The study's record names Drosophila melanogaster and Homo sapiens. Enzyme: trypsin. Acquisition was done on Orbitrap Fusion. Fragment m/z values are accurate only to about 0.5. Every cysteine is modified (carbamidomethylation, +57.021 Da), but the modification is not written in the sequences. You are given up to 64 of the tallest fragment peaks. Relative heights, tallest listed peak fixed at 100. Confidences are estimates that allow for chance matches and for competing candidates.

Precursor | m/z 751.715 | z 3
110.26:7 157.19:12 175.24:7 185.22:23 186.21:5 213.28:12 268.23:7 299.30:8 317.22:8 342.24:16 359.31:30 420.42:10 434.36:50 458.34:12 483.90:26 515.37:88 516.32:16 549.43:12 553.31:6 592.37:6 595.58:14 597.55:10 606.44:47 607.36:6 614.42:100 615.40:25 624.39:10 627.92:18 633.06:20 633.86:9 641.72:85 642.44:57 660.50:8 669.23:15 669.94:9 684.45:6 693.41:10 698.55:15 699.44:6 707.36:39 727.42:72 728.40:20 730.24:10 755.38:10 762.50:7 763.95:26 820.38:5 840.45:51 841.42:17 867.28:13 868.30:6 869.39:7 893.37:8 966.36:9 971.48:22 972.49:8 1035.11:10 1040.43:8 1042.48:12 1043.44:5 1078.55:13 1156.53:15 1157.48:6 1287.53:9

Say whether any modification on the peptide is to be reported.
No, there is none to report.

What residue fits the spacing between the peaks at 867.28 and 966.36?
The interval measures 99.08 and matches valine (V), residue mass 99.07.

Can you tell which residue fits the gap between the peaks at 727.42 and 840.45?
The residue matching the gap of 113.03 is leucine or isoleucine (L/I), residue mass 113.08.

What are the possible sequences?
PSTQNMAHVMNAMLIVGVPSR, probability 99%

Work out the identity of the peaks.
110.26 (Imm-H), 157.19 (a2 or y1-H2O), 175.24 (y1), 185.22 (b2), 268.23 (b3-H2O), 342.24 (y3-NH3), 359.31 (y3), 434.36 (b8 2+), 458.34 (y4), 483.90 (b9 2+), 515.37 (y5), 516.32 (y5 isotope), 549.43 (b10 2+), 597.55 (b11-H2O 2+ or y6-NH3), 606.44 (b11 2+), 614.42 (y6), 615.40 (y6 isotope), 633.06 (b12-H2O 2+), 641.72 (b12 2+), 698.55 (b13-H2O 2+), 707.36 (b13 2+), 727.42 (y7), 728.40 (y7 isotope), 730.24 (b7), 762.50 (y14 2+), 763.95 (b14 2+), 820.38 (b15 2+), 840.45 (y8), 841.42 (y8 isotope), 867.28 (b8), 868.30 (b8 isotope), 966.36 (b9), 971.48 (y9), 972.49 (y9 isotope), 1035.11 (y19 2+), 1040.43 (b20 2+), 1042.48 (y10), 1043.44 (y10 isotope), 1078.55 (y20 2+), 1156.53 (y11), 1157.48 (y11 isotope), 1287.53 (y12)

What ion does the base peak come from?
The peak at m/z 614.42 is assigned to y6, which represents the last 6 residues (VGVPSR), charge 1+.

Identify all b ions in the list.
b2, b7, b8, b9, b10, b11, b12, b13, b14, b15 and b20.